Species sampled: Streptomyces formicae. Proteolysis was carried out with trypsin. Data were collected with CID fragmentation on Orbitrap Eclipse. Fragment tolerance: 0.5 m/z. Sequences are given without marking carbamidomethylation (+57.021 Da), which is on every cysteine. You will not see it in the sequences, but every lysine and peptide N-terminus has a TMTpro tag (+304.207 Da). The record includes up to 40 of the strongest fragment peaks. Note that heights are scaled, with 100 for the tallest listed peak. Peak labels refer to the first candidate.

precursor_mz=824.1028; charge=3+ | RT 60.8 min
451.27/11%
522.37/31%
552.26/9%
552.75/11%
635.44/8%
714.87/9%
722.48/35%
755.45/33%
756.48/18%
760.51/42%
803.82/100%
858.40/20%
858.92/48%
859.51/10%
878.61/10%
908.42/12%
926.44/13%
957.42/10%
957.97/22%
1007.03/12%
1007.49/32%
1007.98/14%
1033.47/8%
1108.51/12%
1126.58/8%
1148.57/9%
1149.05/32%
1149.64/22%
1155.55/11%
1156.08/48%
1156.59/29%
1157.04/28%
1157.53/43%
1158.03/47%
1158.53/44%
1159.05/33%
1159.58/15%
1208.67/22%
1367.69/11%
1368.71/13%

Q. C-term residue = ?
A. Arginine (R)

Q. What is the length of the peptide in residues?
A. Residues: 20.

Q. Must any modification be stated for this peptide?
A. None.

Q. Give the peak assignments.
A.
755.45 y7
1367.69 y13
1033.47 y19^2
552.75 b7^2
714.87 b10^2 +PVE
858.92 b13^2 +TAD
908.42 b14^2 +V
957.97 b15^2 +V
1007.49 b16^2 +V
1149.05 b19^2 +PAD
756.48 y7 iso1

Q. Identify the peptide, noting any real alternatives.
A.
* TYYASGRPVETADVVVPADR (near certain, 99%)

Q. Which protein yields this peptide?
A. Transcriptional regulator, GntR family (KY5_5188, A0A291QFB4), residues 222 to 241.

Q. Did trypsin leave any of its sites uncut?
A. Count: 0.